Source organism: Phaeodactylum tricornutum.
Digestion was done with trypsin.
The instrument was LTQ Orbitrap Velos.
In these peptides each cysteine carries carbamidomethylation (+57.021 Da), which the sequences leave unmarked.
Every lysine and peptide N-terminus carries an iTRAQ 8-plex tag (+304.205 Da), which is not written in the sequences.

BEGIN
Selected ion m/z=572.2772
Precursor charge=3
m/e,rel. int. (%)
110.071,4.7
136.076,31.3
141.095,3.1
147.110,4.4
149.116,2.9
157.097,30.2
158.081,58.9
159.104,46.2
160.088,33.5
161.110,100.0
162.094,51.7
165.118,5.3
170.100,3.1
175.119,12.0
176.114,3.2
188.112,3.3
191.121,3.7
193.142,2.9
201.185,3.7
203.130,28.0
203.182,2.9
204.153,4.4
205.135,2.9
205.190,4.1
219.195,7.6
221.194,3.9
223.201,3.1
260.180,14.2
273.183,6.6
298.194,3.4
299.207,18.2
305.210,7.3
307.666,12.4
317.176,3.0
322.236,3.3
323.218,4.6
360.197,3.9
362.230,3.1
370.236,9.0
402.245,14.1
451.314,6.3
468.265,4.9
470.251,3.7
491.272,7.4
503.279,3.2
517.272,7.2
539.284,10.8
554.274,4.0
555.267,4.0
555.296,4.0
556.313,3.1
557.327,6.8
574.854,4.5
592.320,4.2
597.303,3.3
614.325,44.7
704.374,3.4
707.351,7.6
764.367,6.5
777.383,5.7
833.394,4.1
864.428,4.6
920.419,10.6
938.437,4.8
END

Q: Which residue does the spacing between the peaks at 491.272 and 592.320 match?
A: A gap of 101.048 fits threonine (T), residue mass 101.048.

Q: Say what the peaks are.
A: 136.08: immonium Y | 175.12: y1+ | 305.21: whole tag | 307.67: y6++ | 362.23: b1+ | 402.25: y4+ | 491.27: b2+ | 517.27: y5+ | 592.32: b3+ | 597.30: y6-NH3+ | 614.33: y6+ | 707.35: b4+ | 764.37: b5+ | 777.38: y7+ | 833.39: b6-H2O+ | 864.43: y8+ | 920.42: b7-H2O+ | 938.44: b7+

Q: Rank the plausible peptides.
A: {"GETDGSSYPN(deam)GGLR": "99%"}

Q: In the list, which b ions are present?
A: b1, b2, b3, b4, b5 and b7.

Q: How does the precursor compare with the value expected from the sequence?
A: The mass error is -0.9 ppm, as the calculated m/z is 572.2777.

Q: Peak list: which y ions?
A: y1, y4, y5, y6, y7 and y8.